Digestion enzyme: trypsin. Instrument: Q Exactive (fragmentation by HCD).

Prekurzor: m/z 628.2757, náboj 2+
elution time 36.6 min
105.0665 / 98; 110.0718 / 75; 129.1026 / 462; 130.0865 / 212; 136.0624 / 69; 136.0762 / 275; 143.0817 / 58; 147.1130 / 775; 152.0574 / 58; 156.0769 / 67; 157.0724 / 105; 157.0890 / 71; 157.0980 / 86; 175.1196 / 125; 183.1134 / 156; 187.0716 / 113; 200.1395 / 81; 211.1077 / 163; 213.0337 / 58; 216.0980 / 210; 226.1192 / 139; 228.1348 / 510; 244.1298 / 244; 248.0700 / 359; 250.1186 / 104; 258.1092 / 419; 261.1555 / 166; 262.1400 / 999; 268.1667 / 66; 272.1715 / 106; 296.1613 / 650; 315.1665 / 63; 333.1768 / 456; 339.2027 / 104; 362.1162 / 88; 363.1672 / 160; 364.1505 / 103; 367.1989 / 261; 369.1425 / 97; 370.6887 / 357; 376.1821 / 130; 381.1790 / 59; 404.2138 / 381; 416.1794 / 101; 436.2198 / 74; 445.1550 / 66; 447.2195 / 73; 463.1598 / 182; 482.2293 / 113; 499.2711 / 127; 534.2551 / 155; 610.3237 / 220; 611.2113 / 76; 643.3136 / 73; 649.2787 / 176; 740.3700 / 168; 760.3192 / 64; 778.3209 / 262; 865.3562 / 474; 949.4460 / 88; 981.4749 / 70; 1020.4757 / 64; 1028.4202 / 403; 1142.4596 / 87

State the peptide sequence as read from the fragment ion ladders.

Precursor at m/z 628.2757 and 2+, hence neutral mass 1254.537 Da.

From a start of water plus a proton (19.018), the y ions read from the C-terminal end:
y1 147.1130: +128.0952 = K
y? 261.1555: +114.0425 = a gap consistent with N, or G + G
y? 376.1821: +115.0266 = D
y? 447.2195: +71.0374 = A
y? 534.2551: +87.0356 = S
y? 649.2787: +115.0236 = D
y? 778.3209: +129.0422 = E
y? 865.3562: +87.0353 = S
y? 1028.4202: +163.0640 = Y
y? 1142.4596: +114.0394 = N
From the last y ion to the intact peptide (MH+): 113.08 = L/I

Together the steps give LNYSEDSAD(114.0425 Da)K, with each open stretch written as its mass. L is written for L/I.

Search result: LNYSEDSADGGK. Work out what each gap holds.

114.0425 Da is GG, whose residues add up to 114.043.
The peptide's calculated mass is 1254.536 Da.

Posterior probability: 99%
What each peak is: y1-18 129.1026, y1-17 130.0865, immonium Y 136.0762, y1 147.1130, a2 200.1395, b2-17 211.1077, b2 228.1348, y3-17 244.1298, y3 261.1555, y4 376.1821, y5 447.2195, y6 534.2551, y7 649.2787, y8 778.3209, y9 865.3562, y10 1028.4202, y11 1142.4596